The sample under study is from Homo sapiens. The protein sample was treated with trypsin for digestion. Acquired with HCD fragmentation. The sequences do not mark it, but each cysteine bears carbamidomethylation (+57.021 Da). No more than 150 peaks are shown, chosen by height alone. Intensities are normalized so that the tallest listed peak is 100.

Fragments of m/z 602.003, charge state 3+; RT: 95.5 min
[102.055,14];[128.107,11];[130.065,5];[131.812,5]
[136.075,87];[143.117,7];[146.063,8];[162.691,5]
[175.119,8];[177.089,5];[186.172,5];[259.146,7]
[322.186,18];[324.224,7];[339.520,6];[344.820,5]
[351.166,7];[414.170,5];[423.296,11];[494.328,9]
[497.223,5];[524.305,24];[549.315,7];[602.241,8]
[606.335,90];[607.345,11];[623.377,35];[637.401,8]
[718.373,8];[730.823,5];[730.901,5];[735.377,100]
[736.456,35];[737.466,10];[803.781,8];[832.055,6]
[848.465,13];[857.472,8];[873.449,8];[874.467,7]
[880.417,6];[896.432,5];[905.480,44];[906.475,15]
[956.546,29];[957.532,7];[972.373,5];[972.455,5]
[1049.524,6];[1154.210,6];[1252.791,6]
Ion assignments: 175.119 y1 +R | 322.186 y2 +F | 549.315 y4 +NI | 606.335 y5 +G | 735.377 y6 +E | 848.465 y7 +I | 905.480 y8 +G | 423.296 b4 | 494.328 b5 +A | 623.377 b6 +E | 736.456 b7 +I | 956.546 b9 +YG | 524.305 PLLAE internal | 102.055 Imm-E | 136.075 Imm-Y | 737.466 b7 13C | 906.475 y8 13C
Ranking:
1. VPLLAEIYGIEGNIFR, probability 99%
Matched intensity: 71%
Bond coverage: 11 of 15
Protein's organism: Homo sapiens
Neutral mass: 1802.987 Da
Stretches of unproven order: V1-L4, N13-I14